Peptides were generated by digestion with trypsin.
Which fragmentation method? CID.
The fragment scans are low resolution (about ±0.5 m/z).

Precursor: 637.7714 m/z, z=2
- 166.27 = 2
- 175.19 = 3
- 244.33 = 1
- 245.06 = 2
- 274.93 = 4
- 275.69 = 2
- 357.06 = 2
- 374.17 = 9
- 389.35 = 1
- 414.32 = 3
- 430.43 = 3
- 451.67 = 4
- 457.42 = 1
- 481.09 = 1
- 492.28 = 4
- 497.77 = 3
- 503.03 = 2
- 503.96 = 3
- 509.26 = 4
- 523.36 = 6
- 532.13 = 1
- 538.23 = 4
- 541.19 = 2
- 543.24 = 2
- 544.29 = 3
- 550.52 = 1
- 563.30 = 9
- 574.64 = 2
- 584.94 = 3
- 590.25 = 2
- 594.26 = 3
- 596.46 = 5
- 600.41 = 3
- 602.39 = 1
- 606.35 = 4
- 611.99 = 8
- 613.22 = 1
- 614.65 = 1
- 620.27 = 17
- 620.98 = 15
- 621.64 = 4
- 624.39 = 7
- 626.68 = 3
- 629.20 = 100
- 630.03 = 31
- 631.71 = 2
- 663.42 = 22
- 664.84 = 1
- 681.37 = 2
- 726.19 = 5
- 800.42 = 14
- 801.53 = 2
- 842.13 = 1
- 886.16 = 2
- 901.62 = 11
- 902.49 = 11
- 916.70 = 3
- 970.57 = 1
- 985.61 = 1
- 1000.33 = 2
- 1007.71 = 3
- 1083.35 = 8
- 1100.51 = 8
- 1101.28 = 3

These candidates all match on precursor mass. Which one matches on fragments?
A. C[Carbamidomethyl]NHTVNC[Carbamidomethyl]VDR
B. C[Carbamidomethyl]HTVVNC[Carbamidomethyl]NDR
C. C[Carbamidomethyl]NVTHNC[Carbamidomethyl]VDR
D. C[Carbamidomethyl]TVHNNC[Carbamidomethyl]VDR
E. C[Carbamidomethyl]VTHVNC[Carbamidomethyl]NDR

C
b and y ions matched: 11 for A, 6 for B, 15 for C, 11 for D and 7 for E.

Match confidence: confident, 99%
Annotated peaks:
  629.20 precursor-H2O++
  663.42 y5
  800.42 y6
  901.62 y7
  374.17 b3
  1100.51 b9
  1083.35 b9-NH3
  726.19 b6
  274.93 b2
  594.26 b5-H2O
  175.19 y1
  801.53 y6 isotope